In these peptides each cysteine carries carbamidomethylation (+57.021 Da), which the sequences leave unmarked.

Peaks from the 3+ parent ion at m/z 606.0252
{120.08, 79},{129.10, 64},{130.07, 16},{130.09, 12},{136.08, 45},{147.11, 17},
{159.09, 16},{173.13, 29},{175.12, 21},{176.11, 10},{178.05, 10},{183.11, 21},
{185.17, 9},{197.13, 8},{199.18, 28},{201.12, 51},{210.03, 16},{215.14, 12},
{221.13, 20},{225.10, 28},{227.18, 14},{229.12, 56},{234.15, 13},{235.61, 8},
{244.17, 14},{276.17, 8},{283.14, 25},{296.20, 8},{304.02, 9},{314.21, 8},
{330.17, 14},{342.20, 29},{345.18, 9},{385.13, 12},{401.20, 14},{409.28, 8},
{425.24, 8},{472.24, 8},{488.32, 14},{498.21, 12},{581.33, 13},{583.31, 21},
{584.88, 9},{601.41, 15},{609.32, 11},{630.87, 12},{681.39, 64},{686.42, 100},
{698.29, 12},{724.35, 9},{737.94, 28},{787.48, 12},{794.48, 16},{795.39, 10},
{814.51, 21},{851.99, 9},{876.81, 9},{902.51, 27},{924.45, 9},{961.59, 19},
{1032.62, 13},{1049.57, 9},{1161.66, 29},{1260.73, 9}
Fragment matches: {"y1 +R": 175.12, "y6": 686.42, "y7 +K": 814.51, "y8 +F": 961.59, "y9 +A": 1032.62, "y10 +E": 1161.66, "y10++": 581.33, "y11 +V": 1260.73, "y11++": 630.87, "y12++ +T": 681.39, "y13++ +I": 737.94, "y14++ +L": 794.48, "y15++ +D": 851.99, "b2 +LD": 229.12, "b3 +L": 342.20, "a2": 201.12, "a3": 314.21, "internal IT-H2O": 197.13, "internal LI-CO": 199.18, "internal IT": 215.14, "internal LI": 227.18, "internal FK": 276.17, "internal TVE": 330.17, "internal TVEA": 401.20, "imm. F": 120.08}
Best hit: LDLITVEAFKPILSTR [99%]
Modified residues: none
Molecular formula: C84H142N20O24
Precursor mass error: +1.8 ppm
Share of listed intensity explained: 52%
Bond coverage: 11 of 15
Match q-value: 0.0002
Protein match: Proteasome assembly chaperone 1 (PSMG1, O95456)
Residues the ladder does not order: P11-T15

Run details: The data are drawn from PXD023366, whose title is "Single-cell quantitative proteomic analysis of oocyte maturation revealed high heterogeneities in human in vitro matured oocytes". Sample species: Homo sapiens. Single oocytes lysed in RapiGest, reduced with DTT, alkylated with iodoacetamide, digested with trypsin, desalted on StageTips; label-free LC-MS/MS on a Q Exactive HF. Sample details: material: oocyte (single cell); time: metaphase II; treatment: in vivo maturation. The proteins underwent trypsin digestion. The instrument was Q Exactive HF, and the fragmentation method was HCD.